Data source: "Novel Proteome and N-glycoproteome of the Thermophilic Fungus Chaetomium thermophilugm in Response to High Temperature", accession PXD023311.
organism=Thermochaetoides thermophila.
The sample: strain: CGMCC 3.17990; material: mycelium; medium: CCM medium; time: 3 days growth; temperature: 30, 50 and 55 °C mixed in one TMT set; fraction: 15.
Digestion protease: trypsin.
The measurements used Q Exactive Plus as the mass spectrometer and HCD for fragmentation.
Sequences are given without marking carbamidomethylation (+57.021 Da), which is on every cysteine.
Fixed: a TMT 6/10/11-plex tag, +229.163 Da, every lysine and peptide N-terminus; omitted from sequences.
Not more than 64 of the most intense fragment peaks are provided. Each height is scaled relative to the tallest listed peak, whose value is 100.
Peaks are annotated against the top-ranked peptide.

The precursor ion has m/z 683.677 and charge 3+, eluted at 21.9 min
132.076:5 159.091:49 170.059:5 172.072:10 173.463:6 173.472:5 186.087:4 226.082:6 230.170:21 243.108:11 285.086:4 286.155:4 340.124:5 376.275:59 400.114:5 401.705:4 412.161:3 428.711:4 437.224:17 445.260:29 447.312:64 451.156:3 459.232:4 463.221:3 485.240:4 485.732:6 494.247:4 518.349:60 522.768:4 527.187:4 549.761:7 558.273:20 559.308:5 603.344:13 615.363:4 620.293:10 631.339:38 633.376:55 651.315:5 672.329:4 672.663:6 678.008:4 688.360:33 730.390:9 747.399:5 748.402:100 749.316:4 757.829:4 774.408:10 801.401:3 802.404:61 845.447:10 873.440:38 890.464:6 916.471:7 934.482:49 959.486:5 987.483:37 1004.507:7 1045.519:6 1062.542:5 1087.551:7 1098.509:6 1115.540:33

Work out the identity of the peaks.
y1 +K = 376.275; y2 +A = 447.312; y3 +A = 518.349; y4 +D = 633.376; y5 +D = 748.402; y6 +W = 934.482; y7 +Q = 1062.542; b3 +GGT = 445.260; b4 +W = 631.339; b5 +G = 688.360; b6 +N = 802.404; b7 +A = 873.440; b8 +N = 987.483; b9 +Q = 1115.540; y4-H2O = 615.363; y5-H2O = 730.390; y6-H2O = 916.471; y6-NH3^2+ = 459.232; y7-NH3 = 1045.519; y7-H2O^2+ = 522.768; y10-H2O^2+ = 672.329; b9-NH3 = 1098.509; a4 = 603.344; a6 = 774.408; a7 = 845.447; a8 = 959.486; a9 = 1087.551; prec-NH3^3+ = 678.008; internal GN = 172.072; internal NA = 186.087; internal NQ = 243.108; W immonium = 159.091; cleaved tag = 230.170

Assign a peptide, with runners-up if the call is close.
GGTWGNANQWDDAAK
Confidence in the match: 99%

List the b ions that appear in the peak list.
b3, b4, b5, b6, b7, b8 and b9.

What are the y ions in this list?
y1, y2, y3, y4, y5, y6 and y7.

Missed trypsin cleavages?
None were missed.